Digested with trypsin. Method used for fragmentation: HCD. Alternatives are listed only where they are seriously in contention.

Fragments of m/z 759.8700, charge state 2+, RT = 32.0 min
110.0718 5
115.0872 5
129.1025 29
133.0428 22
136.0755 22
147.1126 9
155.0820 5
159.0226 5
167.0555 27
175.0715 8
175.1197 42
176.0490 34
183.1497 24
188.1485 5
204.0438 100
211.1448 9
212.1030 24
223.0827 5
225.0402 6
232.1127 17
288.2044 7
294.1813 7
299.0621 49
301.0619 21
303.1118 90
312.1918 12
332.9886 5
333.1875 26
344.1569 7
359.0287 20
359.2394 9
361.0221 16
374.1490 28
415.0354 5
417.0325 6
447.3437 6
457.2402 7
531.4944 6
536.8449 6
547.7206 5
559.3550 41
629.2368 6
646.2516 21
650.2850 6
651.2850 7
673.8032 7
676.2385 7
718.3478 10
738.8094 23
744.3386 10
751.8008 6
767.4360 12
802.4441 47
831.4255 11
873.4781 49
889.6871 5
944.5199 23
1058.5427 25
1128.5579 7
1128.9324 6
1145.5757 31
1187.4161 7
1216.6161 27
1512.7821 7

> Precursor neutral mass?
1517.725 Da, calculated as (m/z − 1.00728) × 2.

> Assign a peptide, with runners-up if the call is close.
(carb)-C(cam)VASNAAGADSLAIR [confident, 99%]

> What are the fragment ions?
ion	m/z
imm C(cam)	133.0428
y1+	175.1197
a1+	176.0490
b1+	204.0438
y2+	288.2044
b2+	303.1118
internal ASNA	344.1569
y3+	359.2394
b3+	374.1490
y5+	559.3550
b6-NH3+	629.2368
b6+	646.2516
y8+	802.4441
y9+	873.4781
y10+	944.5199
y11+	1058.5427
y12-NH3+	1128.5579
y12+	1145.5757
y13+	1216.6161

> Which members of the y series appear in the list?
y1, y2, y3, y5, y8, y9, y10, y11, y12 and y13.

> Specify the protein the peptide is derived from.
Matrix-remodeling-associated protein 5 (MXRA5, Q9NR99), residues 2025 to 2039.

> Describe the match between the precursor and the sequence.
Theoretical m/z = 759.8701, thus error = -0.1 ppm.

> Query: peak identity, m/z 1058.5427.
The identity of the m/z 1058.5427 peak is y11+: the last 11 residues (NAAGADSLAIR), charge 1+.